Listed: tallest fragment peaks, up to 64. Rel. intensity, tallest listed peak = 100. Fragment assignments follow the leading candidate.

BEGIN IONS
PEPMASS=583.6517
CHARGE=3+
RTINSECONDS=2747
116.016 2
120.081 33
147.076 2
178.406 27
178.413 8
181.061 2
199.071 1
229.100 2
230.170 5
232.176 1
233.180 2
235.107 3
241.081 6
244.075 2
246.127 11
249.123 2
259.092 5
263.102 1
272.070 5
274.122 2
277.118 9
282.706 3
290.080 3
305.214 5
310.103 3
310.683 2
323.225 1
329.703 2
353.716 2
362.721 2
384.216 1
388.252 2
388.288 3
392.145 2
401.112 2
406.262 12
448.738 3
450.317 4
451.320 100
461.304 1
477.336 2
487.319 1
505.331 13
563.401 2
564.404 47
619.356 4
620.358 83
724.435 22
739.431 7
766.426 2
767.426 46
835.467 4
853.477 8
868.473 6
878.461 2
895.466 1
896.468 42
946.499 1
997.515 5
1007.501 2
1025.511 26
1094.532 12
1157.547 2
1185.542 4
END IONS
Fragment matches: 451.320 = y1 +K(tmtpro), 564.404 = y2 +L, 282.706 = y2 2+, 724.435 = y3 +C(cam), 362.721 = y3 2+, 853.477 = y4 +E, 406.262 = b1 +(tmtpro)-T, 505.331 = b2 +V, 620.358 = b3 +D, 767.426 = b4 +F, 896.468 = b5 +E, 1025.511 = b6 +E, 1185.542 = b7 +C(cam), 835.467 = y4-H2O, 487.319 = b2-H2O, 878.461 = b5-H2O, 1007.501 = b6-H2O, 477.336 = a2, 739.431 = a4, 868.473 = a5, 997.515 = a6, 1157.547 = a7, 235.107 = int(DF-CO), 241.081 = int(EE-H2O), 246.127 = int(C(cam)L-CO), 249.123 = int(FE-CO), 259.092 = int(EE), 263.102 = int(DF), 272.070 = int(EC(cam)-H2O), 274.122 = int(C(cam)L), 277.118 = int(FE), 290.080 = int(EC(cam)), 392.145 = int(DFE), 120.081 = imm F, 305.214 = intact tag
Peptide: (tmtpro)-TVDFEEC(cam)LK(tmtpro) (high, 99%)
PTMs: a TMTpro tag on the N-terminus, carbamidomethylation on C7 and a TMTpro tag on K9 | Formula: C65[13C]14H127N13[15N]4O24S | Calculated monoisotopic mass: 1747.9312 Da | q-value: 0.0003 | Precursor neutral mass: 1747.933 Da | Peptide ends: one end was not made by the enzyme | Stretches of unproven order: none

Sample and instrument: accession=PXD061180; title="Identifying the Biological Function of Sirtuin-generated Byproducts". Sample from Homo sapiens. Recorded for this sample: strain: HCT116; material: cell lysate; extract: soluble fraction after 48-58 °C heat gradient; multiplexed treatments: water control, O-acetyl-ADP-ribose, ADP-ribose, nicotinamide, NAD, AMP (1 mM each). enzyme=trypsin. Instrument and fragmentation method: Orbitrap Fusion Lumos, HCD.